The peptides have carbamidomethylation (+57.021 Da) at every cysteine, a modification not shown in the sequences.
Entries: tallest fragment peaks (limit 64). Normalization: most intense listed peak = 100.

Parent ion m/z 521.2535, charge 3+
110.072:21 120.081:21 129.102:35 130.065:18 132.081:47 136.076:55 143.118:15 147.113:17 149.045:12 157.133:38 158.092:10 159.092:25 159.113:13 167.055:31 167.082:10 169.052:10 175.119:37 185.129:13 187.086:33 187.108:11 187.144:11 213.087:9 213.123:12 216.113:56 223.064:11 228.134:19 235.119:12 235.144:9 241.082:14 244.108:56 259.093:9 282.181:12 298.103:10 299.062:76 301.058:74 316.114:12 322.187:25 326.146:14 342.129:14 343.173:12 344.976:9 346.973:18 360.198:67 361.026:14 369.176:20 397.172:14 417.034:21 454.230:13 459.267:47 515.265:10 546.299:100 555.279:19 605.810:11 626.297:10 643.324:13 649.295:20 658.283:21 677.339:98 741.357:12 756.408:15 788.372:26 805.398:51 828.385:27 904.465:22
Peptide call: GWEEGVVQMSVGQR 99%
Modifications: none
Calculated monoisotopic mass: 1560.7355 Da
Bond coverage: 8 of 13
Taxon: Dicentrarchus labrax
Observed mass: 1560.739 Da
Residues the ladder does not order: G1-W2, E3-V6, G12-Q13
Peak identities: y1-NH3+ at 158.092, Imm-W at 159.092, y1+ at 175.119, a2+ at 216.113, b2+ at 244.108, int(EEG-H2O) at 298.103, int(EEG) at 316.114, y3-NH3+ at 343.173, y3+ at 360.198, y4+ at 459.267, y5+ at 546.299, b6+ at 658.283, y6+ at 677.339, y7-NH3+ at 788.372, y7+ at 805.398, y8+ at 904.465

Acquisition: organism=Dicentrarchus labrax. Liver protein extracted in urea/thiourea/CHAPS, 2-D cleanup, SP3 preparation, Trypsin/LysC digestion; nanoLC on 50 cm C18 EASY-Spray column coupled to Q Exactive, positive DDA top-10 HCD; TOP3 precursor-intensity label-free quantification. Sample conditions: material: liver; time: 85 days of feeding. Proteins were subjected to digestion with trypsin. Instrument for these spectra: Q Exactive.